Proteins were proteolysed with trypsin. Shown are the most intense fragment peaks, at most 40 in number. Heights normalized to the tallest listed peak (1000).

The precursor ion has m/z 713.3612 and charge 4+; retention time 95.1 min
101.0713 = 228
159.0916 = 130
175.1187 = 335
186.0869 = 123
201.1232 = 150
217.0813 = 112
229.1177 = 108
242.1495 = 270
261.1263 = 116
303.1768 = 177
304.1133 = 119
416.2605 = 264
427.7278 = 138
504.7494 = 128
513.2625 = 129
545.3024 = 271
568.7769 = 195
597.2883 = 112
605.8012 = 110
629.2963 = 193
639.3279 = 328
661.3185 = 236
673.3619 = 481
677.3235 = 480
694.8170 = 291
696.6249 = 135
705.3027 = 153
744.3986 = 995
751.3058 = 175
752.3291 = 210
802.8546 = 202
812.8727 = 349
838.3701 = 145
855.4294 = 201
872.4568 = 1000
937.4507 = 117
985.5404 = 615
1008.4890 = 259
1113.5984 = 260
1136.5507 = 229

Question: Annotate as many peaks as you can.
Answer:
y1: 175.1187
y2: 303.1768
y3: 416.2605
y4: 545.3024
y5: 673.3619
y6: 744.3986
y7: 872.4568
y8: 985.5404
y9: 1113.5984
b2: 261.1263
b5: 639.3279
b9: 937.4507
b10: 1008.4890
b10^2: 504.7494
b11: 1136.5507
b11^2: 568.7769
b12^2: 597.2883
b13^2: 661.3185
b16^2: 812.8727
y7-NH3: 855.4294
y7-H2O^2: 427.7278
internal QG: 186.0869
internal DI-CO: 201.1232
internal TD: 217.0813
internal DI: 229.1177
internal IQ: 242.1495
internal STD: 304.1133
immonium Q: 101.0713

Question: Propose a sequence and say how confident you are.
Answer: IM[Oxidation]IHQPSGGAQGQSTDIQIQAQEIQR (99%)

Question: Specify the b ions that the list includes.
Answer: b2, b5, b9, b10, b11, b12, b13 and b16.

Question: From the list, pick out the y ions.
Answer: y1, y2, y3, y4, y5, y6, y7, y8 and y9.